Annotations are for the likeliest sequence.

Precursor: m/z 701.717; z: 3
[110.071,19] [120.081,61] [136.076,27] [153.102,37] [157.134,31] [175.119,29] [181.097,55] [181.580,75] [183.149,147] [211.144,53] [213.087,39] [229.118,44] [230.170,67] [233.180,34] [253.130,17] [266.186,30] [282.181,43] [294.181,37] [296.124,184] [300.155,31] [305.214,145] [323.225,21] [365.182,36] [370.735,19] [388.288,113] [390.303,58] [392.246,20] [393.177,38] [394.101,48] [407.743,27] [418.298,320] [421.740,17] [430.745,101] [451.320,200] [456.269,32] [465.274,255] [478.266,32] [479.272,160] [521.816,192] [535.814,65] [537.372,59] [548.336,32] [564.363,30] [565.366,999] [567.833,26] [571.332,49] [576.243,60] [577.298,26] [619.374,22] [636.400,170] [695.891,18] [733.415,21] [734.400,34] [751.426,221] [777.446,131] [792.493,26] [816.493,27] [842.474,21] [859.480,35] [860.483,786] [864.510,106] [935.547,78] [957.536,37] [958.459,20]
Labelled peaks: 451.32 -> y1 | 636.40 -> y3 | 751.43 -> y4 | 864.51 -> y5 | 935.55 -> y6 | 418.30 -> b1 | 565.37 -> b2 | 777.45 -> b4 | 958.46 -> b5 | 548.34 -> y2-NH3 | 619.37 -> y3-NH3 | 733.42 -> y4-H2O | 734.40 -> y4-NH3 | 860.48 -> b5-H3PO4 | 957.54 -> b6-H3PO4 | 390.30 -> a1 | 537.37 -> a2 | 183.15 -> internal PL-CO | 211.14 -> internal PL | 213.09 -> internal PD | 229.12 -> internal LD | 282.18 -> internal PLA | 300.16 -> internal ALD | 394.10 -> internal PDT(ph) | 120.08 -> imm(F) | 305.21 -> whole tag
Likeliest peptide: (tmtpro)-LFPDT(ph)PLALDANK(tmtpro) [almost certain, 99%]
Chemical formula: C81[13C]14H154N17[15N]4O29P
Calculated monoisotopic mass: 2102.1310 Da
Intensity explained: 65%
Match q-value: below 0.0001
Protein match: Interleukin enhancer-binding factor 3 (ILF3, Q12906)
Taxon: Homo sapiens

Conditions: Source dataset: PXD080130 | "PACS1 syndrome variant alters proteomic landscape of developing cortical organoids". Source species: Homo sapiens. Recorded for this sample: material: cortical organoids. Digestion: trypsin. These are HCD spectra acquired on Orbitrap Fusion Lumos.